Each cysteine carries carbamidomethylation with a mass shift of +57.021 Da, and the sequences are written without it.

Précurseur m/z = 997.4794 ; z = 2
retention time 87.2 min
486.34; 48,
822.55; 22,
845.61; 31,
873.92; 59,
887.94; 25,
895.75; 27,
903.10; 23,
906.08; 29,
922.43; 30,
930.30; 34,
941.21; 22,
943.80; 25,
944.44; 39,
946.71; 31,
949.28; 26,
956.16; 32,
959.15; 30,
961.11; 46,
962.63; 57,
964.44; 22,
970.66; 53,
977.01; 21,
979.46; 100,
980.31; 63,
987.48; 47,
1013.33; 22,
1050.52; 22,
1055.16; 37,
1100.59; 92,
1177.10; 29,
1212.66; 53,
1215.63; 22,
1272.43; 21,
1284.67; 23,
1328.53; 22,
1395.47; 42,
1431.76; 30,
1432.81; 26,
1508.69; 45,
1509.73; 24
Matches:
1. SCPELEDIAGSLVAETFR [low, 60%]
Fragment ions:
ion	m/z
y16²⁺	873.92
y8	922.43
b8	944.44
y9	979.46
y9+i	980.31
y10	1050.52
b12	1272.43

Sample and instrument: Digestion enzyme: trypsin. Fragmentation: CID. Fragment m/z values are accurate only to about 0.5.